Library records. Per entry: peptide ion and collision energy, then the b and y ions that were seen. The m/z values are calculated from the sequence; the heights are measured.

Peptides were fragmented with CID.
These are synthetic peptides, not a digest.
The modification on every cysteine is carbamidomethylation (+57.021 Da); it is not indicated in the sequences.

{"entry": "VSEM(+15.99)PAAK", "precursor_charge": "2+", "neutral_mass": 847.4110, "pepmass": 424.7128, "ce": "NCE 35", "ms2": [[147.113, 4, "y1"], [187.108, 35, "b2"], [218.150, 3, "y2"], [289.187, 1, "y3"], [316.150, 3, "b3"], [331.663, 11, "y6²⁺"], [375.179, 12, "y7²⁺"], [386.240, 25, "y4"], [463.186, 12, "b4"], [533.275, 21, "y5"], [631.276, 3, "b6"], [662.318, 100, "y6"], [702.313, 9, "b7"], [749.350, 65, "y7"]]}

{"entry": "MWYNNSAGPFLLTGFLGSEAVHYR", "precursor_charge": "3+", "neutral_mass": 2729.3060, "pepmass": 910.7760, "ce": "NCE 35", "ms2": [[318.127, 14, "b2"], [323.177, 1, "y5²⁺"], [338.182, 3, "y2"], [475.241, 6, "y3"], [481.190, 7, "b3"], [516.267, 1, "y9²⁺"], [574.310, 4, "y4"], [595.233, 6, "b4"], [618.312, 2, "y11²⁺"], [645.347, 5, "y5"], [668.836, 5, "y12²⁺"], [709.276, 8, "b5"], [725.378, 4, "y13²⁺"], [774.389, 3, "y6"], [781.920, 3, "y14²⁺"], [796.308, 9, "b6"], [855.454, 3, "y15²⁺"], [861.421, 11, "y7"], [867.345, 20, "b7"], [903.981, 4, "y16²⁺"], [918.443, 9, "y8"], [924.367, 1, "b8"], [968.010, 72, "y18²⁺"], [1011.526, 57, "y19²⁺"], [1021.420, 2, "b9"], [1031.527, 3, "y9"], [1068.547, 37, "y20²⁺"], [1168.488, 2, "b10"], [1178.595, 1, "y10"], [1197.073, 4, "b22²⁺"], [1207.100, 100, "y22²⁺"], [1235.617, 4, "y11"], [1278.604, 1, "b23²⁺"], [1281.572, 1, "b11"], [1300.140, 3, "y23²⁺"], [1336.664, 2, "y12"], [1394.656, 1, "b12"], [1449.749, 1, "y13"], [1495.704, 1, "b13"], [1552.725, 1, "b14"], [1562.833, 1, "y14"], [1812.878, 1, "b16"], [1935.012, 1, "y18"], [1956.931, 1, "b18"]]}

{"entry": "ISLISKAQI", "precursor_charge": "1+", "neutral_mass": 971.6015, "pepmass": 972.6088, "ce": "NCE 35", "ms2": [[314.207, 7, "b3"], [331.198, 1, "y3"], [427.292, 11, "b4"], [459.293, 13, "y4"], [514.324, 7, "b5"], [546.325, 28, "y5"], [642.419, 23, "b6"], [659.409, 8, "y6"], [713.456, 100, "b7"], [772.493, 9, "y7"], [841.514, 100, "b8"], [859.525, 9, "y8"]]}

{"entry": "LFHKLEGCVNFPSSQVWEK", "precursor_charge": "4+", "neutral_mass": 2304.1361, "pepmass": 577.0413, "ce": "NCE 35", "ms2": [[176.109, 1, "b4³⁺"], [256.818, 1, "b6³⁺"], [261.160, 6, "b2"], [276.155, 4, "y2"], [281.155, 2, "y4²⁺"], [320.202, 1, "b5²⁺"], [329.169, 1, "b8³⁺"], [345.184, 3, "y5²⁺"], [362.192, 1, "b9³⁺"], [388.701, 6, "y6²⁺"], [398.219, 2, "b3"], [400.206, 11, "b10³⁺"], [413.235, 2, "b7²⁺"], [432.217, 3, "y7²⁺"], [449.229, 24, "b11³⁺"], [462.235, 18, "y3"], [480.743, 32, "y8²⁺"], [481.580, 14, "b12³⁺"], [493.250, 8, "b8²⁺"], [526.314, 3, "b4"], [542.784, 19, "b9²⁺"], [554.277, 12, "y9²⁺"], [561.303, 27, "y4"], [599.805, 60, "b10²⁺"], [611.299, 3, "y10²⁺"], [615.310, 11, "b16³⁺"], [636.649, 3, "y16³⁺"], [639.398, 3, "b5"], [660.833, 7, "y11²⁺"], [673.340, 100, "b11²⁺"], [677.337, 13, "b17³⁺"], [682.335, 4, "y17³⁺"], [689.362, 12, "y5"], [720.351, 22, "b18³⁺"], [721.866, 8, "b12²⁺"], [731.358, 13, "y18³⁺"], [765.382, 13, "b13²⁺"], [768.440, 2, "b6"], [769.359, 3, "y13²⁺"], [776.394, 8, "y6"], [808.898, 9, "b14²⁺"], [825.462, 1, "b7"], [833.880, 1, "y14²⁺"], [872.927, 3, "b15²⁺"], [890.422, 1, "y15²⁺"], [922.462, 4, "b16²⁺"], [954.470, 1, "y16²⁺"], [960.479, 9, "y8"], [985.492, 1, "b8"], [1022.999, 1, "y17²⁺"], [1084.561, 1, "b9"], [1096.533, 1, "y18²⁺"], [1107.547, 1, "y9"], [1198.604, 1, "b10"]]}

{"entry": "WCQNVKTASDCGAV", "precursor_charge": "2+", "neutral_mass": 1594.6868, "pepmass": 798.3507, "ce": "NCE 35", "ms2": [[347.117, 4, "b2"], [406.175, 12, "y4"], [521.202, 1, "y5"], [538.253, 5, "b9²⁺"], [561.266, 4, "y11²⁺"], [589.219, 5, "b4"], [608.234, 12, "y6"], [625.296, 4, "y12²⁺"], [675.782, 3, "b11²⁺"], [679.272, 4, "y7"], [688.287, 29, "b5"], [704.293, 6, "b12²⁺"], [705.311, 12, "y13²⁺"], [739.811, 20, "b13²⁺"], [780.319, 100, "y8"], [908.414, 31, "y9"], [917.430, 7, "b7"], [988.467, 13, "b8"], [1007.483, 6, "y10"], [1075.499, 7, "b9"], [1121.526, 12, "y11"], [1190.526, 23, "b10"], [1249.584, 12, "y12"], [1350.557, 2, "b11"], [1409.615, 1, "y13"]]}

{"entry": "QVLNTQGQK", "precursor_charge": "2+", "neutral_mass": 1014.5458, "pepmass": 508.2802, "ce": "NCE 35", "ms2": [[147.113, 11, "y1"], [228.134, 36, "b2"], [275.171, 7, "y2"], [281.153, 3, "y5²⁺"], [332.193, 37, "y3"], [338.175, 27, "y6²⁺"], [341.218, 17, "b3"], [394.717, 64, "y7²⁺"], [444.251, 30, "y8²⁺"], [455.261, 14, "b4"], [460.251, 32, "y4"], [556.309, 6, "b5"], [561.299, 66, "y5"], [675.342, 99, "y6"], [684.367, 12, "b6"], [741.389, 10, "b7"], [788.426, 100, "y7"], [869.448, 60, "b8"], [887.495, 25, "y8"]]}

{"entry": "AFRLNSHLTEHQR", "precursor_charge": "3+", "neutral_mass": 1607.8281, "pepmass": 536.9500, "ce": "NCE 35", "ms2": [[175.119, 8, "y1"], [188.111, 1, "b3²⁺"], [219.113, 1, "b2"], [220.622, 3, "y3²⁺"], [244.653, 2, "b4²⁺"], [285.143, 3, "y4²⁺"], [303.178, 11, "y2"], [335.667, 4, "y5²⁺"], [345.190, 2, "b6²⁺"], [375.214, 4, "b3"], [392.209, 19, "y6²⁺"], [413.720, 48, "b7²⁺"], [440.236, 32, "y3"], [460.738, 12, "y7²⁺"], [470.262, 43, "b8²⁺"], [488.298, 12, "b4"], [504.254, 9, "y8²⁺"], [520.785, 38, "b9²⁺"], [561.276, 4, "y9²⁺"], [569.279, 25, "y4"], [585.307, 15, "b10²⁺"], [602.341, 9, "b5"], [617.818, 8, "y10²⁺"], [653.836, 9, "b11²⁺"], [670.327, 100, "y5"], [689.373, 17, "b6"], [695.869, 4, "y11²⁺"], [717.865, 11, "b12²⁺"], [769.403, 3, "y12²⁺"], [783.411, 42, "y6"], [826.432, 25, "b7"], [920.470, 1, "y7"], [939.516, 2, "b8"], [1007.502, 1, "y8"], [1040.564, 1, "b9"], [1169.606, 1, "b10"], [1306.665, 1, "b11"]]}

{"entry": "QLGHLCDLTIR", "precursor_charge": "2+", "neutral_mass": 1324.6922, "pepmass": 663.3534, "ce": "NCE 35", "ms2": [[242.150, 10, "b2"], [275.161, 4, "b5²⁺"], [288.203, 14, "y2"], [299.171, 4, "b3"], [309.184, 1, "y5²⁺"], [355.176, 4, "b6²⁺"], [389.200, 21, "y6²⁺"], [389.251, 21, "y3"], [436.230, 10, "b4"], [469.232, 8, "b8²⁺"], [502.335, 100, "y4"], [514.271, 28, "y8²⁺"], [542.782, 55, "y9²⁺"], [549.314, 30, "b5"], [576.298, 18, "b10²⁺"], [599.324, 66, "y10²⁺"], [617.362, 28, "y5"], [709.345, 7, "b6"], [777.392, 74, "y6"], [824.372, 29, "b7"], [890.476, 59, "y7"], [937.456, 13, "b8"], [1027.535, 9, "y8"], [1038.504, 4, "b9"], [1084.557, 33, "y9"], [1151.588, 11, "b10"], [1197.641, 8, "y10"]]}

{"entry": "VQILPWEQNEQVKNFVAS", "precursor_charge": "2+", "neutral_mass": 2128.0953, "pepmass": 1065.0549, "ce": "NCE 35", "ms2": [[341.218, 19, "b3"], [423.224, 1, "y4"], [454.302, 20, "b4"], [511.269, 1, "y9²⁺"], [537.267, 2, "y5"], [551.355, 1, "b5"], [568.291, 1, "y10²⁺"], [632.320, 1, "y11²⁺"], [665.362, 36, "y6"], [737.434, 7, "b6"], [764.430, 10, "y7"], [789.881, 1, "y13²⁺"], [796.925, 1, "b13²⁺"], [838.407, 26, "y14²⁺"], [853.947, 5, "b14²⁺"], [866.477, 9, "b7"], [892.489, 11, "y8"], [894.949, 50, "y15²⁺"], [927.481, 52, "b15²⁺"], [951.491, 5, "y16²⁺"], [977.015, 100, "b16²⁺"], [994.536, 19, "b8"], [1012.534, 71, "b17²⁺"], [1015.521, 2, "y17²⁺"], [1021.531, 6, "y9"], [1108.579, 7, "b9"], [1135.574, 9, "y10"], [1237.621, 12, "b10"], [1263.633, 9, "y11"], [1365.680, 17, "b11"], [1392.675, 10, "y12"], [1464.748, 35, "b12"], [1578.755, 4, "y13"], [1592.843, 6, "b13"], [1675.807, 88, "y14"], [1706.886, 3, "b14"], [1788.891, 6, "y15"], [1853.954, 1, "b15"], [1901.976, 2, "y16"], [1953.023, 1, "b16"]]}

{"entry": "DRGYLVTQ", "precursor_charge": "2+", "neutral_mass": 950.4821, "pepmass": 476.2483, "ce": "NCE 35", "ms2": [[147.076, 11, "y1"], [248.124, 56, "y2"], [272.135, 1, "b2"], [303.156, 1, "b5²⁺"], [329.157, 1, "b3"], [347.193, 8, "y3"], [352.690, 1, "b6²⁺"], [403.214, 4, "b7²⁺"], [418.735, 2, "y7²⁺"], [460.277, 5, "y4"], [492.220, 6, "b4"], [605.304, 13, "b5"], [623.340, 1, "y5"], [680.361, 1, "y6"], [704.373, 100, "b6"], [805.420, 43, "b7"], [836.462, 1, "y7"]]}

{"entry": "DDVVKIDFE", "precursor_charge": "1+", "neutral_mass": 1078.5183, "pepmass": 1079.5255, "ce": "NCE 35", "ms2": [[330.130, 16, "b3"], [410.156, 1, "y3"], [429.198, 28, "b4"], [523.240, 1, "y4"], [557.293, 11, "b5"], [651.335, 46, "y5"], [670.377, 100, "b6"], [750.403, 19, "y6"], [785.404, 71, "b7"], [849.472, 31, "y7"], [932.472, 70, "b8"], [964.499, 25, "y8"]]}

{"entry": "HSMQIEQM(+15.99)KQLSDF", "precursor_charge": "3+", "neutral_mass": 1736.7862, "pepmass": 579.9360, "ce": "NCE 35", "ms2": [[166.086, 2, "y1"], [225.098, 1, "b2"], [281.113, 12, "y2"], [299.144, 1, "b5²⁺"], [356.139, 1, "b3"], [363.666, 4, "b6²⁺"], [368.145, 9, "y3"], [369.195, 3, "y6²⁺"], [427.695, 2, "b7²⁺"], [481.229, 10, "y4"], [484.197, 6, "b4"], [501.213, 12, "b8²⁺"], [506.742, 9, "y8²⁺"], [565.260, 9, "b9²⁺"], [571.263, 20, "y9²⁺"], [597.281, 6, "b5"], [609.288, 3, "y5"], [627.805, 1, "y10²⁺"], [629.289, 14, "b10²⁺"], [685.831, 61, "b11²⁺"], [691.835, 1, "y11²⁺"], [726.324, 8, "b6"], [729.347, 49, "b12²⁺"], [737.383, 4, "y6"], [757.355, 1, "y12²⁺"], [786.861, 100, "b13²⁺"], [854.383, 2, "b7"], [884.418, 4, "y7"], [1001.418, 2, "b8"], [1012.477, 3, "y8"], [1129.513, 1, "b9"], [1141.519, 1, "y9"]]}

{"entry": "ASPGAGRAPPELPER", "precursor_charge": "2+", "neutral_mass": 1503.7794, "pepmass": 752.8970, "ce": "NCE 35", "ms2": [[256.129, 1, "b3"], [299.159, 1, "b7²⁺"], [304.162, 1, "y2"], [313.151, 1, "b4"], [383.204, 1, "b9²⁺"], [384.188, 11, "b5"], [401.214, 10, "y3"], [419.227, 1, "y7²⁺"], [441.209, 1, "b6"], [496.251, 3, "b11²⁺"], [514.298, 88, "y4"], [532.796, 3, "y9²⁺"], [561.307, 1, "y10²⁺"], [596.825, 1, "y11²⁺"], [597.310, 16, "b7"], [601.320, 1, "b13²⁺"], [625.336, 4, "y12²⁺"], [643.341, 8, "y5"], [665.841, 44, "b14²⁺"], [668.347, 14, "b8"], [673.862, 10, "y13²⁺"], [717.378, 21, "y14²⁺"], [740.394, 4, "y6"], [765.400, 1, "b9"], [837.446, 41, "y7"], [862.453, 1, "b10"], [908.484, 25, "y8"], [991.496, 100, "b11"], [1064.585, 1, "y9"], [1104.580, 27, "b12"], [1121.606, 1, "y10"], [1192.643, 1, "y11"], [1201.632, 2, "b13"], [1249.665, 1, "y12"], [1330.675, 20, "b14"], [1346.718, 1, "y13"]]}

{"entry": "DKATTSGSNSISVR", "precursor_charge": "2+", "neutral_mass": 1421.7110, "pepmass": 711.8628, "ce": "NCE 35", "ms2": [[244.129, 13, "b2"], [274.187, 2, "y2"], [315.166, 15, "b3"], [331.161, 1, "b7²⁺"], [361.219, 22, "y3"], [410.220, 1, "y8²⁺"], [416.214, 13, "b4"], [474.303, 8, "y4"], [475.215, 1, "b10²⁺"], [504.259, 1, "y10²⁺"], [517.262, 12, "b5"], [554.783, 2, "y11²⁺"], [561.336, 12, "y5"], [575.273, 1, "b12²⁺"], [590.302, 3, "y12²⁺"], [604.294, 12, "b6"], [654.349, 87, "y13²⁺"], [661.315, 6, "b7"], [675.378, 17, "y6"], [748.347, 4, "b8"], [762.410, 21, "y7"], [819.432, 75, "y8"], [862.390, 4, "b9"], [906.464, 96, "y9"], [949.422, 4, "b10"], [1007.512, 85, "y10"], [1062.506, 14, "b11"], [1108.559, 100, "y11"], [1149.538, 3, "b12"], [1179.596, 80, "y12"], [1248.607, 9, "b13"]]}